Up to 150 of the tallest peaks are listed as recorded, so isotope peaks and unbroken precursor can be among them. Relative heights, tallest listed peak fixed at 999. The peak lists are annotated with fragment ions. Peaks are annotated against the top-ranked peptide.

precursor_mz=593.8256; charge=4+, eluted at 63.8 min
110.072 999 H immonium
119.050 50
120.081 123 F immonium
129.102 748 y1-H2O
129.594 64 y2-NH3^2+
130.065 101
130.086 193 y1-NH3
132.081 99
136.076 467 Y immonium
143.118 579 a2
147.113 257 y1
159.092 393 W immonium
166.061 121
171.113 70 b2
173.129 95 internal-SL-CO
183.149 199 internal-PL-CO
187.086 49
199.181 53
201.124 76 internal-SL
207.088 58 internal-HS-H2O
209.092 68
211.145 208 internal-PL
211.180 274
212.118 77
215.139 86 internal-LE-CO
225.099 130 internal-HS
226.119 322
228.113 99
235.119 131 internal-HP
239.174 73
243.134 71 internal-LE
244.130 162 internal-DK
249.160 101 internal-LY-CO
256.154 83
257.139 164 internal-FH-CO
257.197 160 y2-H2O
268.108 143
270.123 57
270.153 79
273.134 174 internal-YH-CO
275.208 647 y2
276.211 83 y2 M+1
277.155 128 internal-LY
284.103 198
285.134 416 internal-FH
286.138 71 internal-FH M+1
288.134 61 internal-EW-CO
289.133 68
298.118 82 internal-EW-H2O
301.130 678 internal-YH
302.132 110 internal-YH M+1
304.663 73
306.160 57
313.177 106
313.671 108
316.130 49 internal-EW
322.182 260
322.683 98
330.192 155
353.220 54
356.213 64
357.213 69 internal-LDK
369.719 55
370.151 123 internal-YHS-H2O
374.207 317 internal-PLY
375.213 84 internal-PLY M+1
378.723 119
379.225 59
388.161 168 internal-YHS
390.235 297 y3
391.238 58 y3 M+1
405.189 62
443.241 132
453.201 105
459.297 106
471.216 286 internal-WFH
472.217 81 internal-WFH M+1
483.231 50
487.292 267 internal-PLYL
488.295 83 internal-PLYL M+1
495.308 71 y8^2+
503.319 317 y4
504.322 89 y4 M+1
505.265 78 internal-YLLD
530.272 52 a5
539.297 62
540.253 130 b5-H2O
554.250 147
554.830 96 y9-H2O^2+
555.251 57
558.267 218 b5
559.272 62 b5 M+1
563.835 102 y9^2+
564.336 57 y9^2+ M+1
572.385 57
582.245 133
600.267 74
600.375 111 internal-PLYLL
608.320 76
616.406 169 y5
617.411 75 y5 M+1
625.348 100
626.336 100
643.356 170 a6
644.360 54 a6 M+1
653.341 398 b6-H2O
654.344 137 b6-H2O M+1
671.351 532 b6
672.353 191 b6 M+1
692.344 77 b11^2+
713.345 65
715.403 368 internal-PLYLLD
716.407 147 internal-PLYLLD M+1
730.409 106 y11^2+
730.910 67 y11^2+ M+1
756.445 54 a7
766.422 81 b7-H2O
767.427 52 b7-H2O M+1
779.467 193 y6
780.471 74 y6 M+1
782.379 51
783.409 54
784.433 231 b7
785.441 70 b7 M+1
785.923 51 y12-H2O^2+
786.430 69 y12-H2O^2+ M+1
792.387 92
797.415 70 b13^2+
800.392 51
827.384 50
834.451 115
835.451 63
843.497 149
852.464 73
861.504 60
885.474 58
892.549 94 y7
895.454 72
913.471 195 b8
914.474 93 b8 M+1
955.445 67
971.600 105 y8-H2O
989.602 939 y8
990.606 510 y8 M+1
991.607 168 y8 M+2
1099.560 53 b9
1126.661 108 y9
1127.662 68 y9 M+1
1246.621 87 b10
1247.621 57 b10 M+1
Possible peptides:
  GLYHSLLEWFHPLYLLDKK: 99%
Modified residues: none; Formula: C117H170N26O27; Monoisotopic mass: 2371.2729 Da; Matched intensity: 76%; Source protein: Tissue alpha-L-fucosidase (FUCA1, P04066); Protein positions: 180-198; Taxon: Homo sapiens; Measured neutral mass: 2371.273 Da

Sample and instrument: The biological material was derived from Homo sapiens. Tandem mass spectra were obtained by HCD.